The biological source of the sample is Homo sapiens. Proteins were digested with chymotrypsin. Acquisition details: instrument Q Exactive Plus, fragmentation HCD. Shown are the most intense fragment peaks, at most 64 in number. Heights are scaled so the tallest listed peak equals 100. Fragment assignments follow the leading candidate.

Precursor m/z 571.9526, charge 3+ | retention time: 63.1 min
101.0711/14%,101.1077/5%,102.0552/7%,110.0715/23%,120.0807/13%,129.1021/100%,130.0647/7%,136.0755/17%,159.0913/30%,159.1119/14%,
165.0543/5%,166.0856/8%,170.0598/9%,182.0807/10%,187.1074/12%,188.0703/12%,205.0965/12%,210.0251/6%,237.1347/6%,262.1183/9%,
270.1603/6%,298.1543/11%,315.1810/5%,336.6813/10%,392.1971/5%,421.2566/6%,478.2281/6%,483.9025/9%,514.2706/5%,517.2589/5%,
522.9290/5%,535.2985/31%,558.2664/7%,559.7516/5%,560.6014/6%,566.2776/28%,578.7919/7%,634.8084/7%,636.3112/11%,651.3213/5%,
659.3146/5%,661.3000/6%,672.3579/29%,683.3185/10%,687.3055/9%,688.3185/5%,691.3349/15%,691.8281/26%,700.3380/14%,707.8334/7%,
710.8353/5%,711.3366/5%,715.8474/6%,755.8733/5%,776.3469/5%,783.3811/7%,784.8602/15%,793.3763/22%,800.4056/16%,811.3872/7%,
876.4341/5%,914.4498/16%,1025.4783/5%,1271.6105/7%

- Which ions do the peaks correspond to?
  - y4, 535.2985
- imm(W), 159.0913
- y5, 672.3579
- precursor-NH3+++, 566.2776
- y11-NH3++, 691.8281
- imm(H), 110.0715
- y12++, 793.3763
- y11-H2O++, 691.3349
- y12-NH3++, 784.8602
- imm(Q), 101.0711
- y11++, 700.3380
- imm(F), 120.0807
- y10++, 636.3112
- b2-NH3, 298.1543
- y5++, 336.6813
- b5, 687.3055
- y1, 166.0856
- b4, 558.2664
- imm(E), 102.0552
- y9++, 578.7919
- y10, 1271.6105
- y3, 421.2566
- b8-NH3, 1025.4783
- a1, 101.1077
- b2, 315.1810
- a5, 659.3146
- y8++, 514.2706
- y6-NH3++, 392.1971

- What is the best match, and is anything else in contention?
  KWQDELNQHNRVF (confident)

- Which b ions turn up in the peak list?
  b2, b4 and b5.

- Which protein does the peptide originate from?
  Cytosolic endo-beta-N-acetylglucosaminidase (ENGASE, Q8NFI3), residues 281 to 293.

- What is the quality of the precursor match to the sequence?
  Expected m/z 571.9534; deviation -1.4 ppm.

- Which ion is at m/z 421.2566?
  The ion y3 accounts for m/z 421.2566: the last 3 residues (RVF), charge 1+.